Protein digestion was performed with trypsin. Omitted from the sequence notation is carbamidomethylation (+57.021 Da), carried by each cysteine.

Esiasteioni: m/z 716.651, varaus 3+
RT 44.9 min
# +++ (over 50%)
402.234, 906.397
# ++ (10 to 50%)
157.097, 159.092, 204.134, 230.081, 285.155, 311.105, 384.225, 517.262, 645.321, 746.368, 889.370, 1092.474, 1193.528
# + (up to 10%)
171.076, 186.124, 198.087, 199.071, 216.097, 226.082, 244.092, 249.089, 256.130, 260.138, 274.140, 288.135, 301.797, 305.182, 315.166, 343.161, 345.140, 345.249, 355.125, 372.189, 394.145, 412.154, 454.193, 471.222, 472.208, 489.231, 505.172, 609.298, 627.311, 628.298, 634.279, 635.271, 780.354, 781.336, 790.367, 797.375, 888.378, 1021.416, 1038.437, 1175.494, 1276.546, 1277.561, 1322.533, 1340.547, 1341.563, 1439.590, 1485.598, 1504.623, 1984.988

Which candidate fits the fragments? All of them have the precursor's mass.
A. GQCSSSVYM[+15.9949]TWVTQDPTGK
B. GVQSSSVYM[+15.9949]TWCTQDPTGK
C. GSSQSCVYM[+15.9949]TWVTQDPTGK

Choice B, GVQSSSVYM[+15.9949]TWCTQDPTGK. Counting the matched b and y ions gives 6 for A, 12 for B and 6 for C.

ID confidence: 0.99
Peak assignments: 157.097 = b2 | 159.092 = imm(W) | 186.124 = y2-H2O | 198.087 = internal QS-H2O | 204.134 = y2 | 216.097 = internal QS | 244.092 = internal QD | 249.089 = internal M[+15.9949]T | 256.130 = internal PTG | 260.138 = internal TW-CO | 274.140 = internal SSV | 285.155 = b3 | 288.135 = internal TW | 305.182 = y3 | 311.105 = internal YM[+15.9949] | 315.166 = internal VQS | 345.140 = internal TQD | 372.189 = b4 | 384.225 = y4-H2O | 394.145 = internal YM[+15.9949]T-H2O | 402.234 = y4 | 412.154 = internal YM[+15.9949]T | 505.172 = internal CTQD | 517.262 = y5 | 627.311 = b7-H2O | 628.298 = b7-NH3 | 645.321 = b7 | 746.368 = y7 | 790.367 = b8-H2O | 889.370 = y8-NH3 | 906.397 = y8 | 1092.474 = y9 | 1193.528 = y10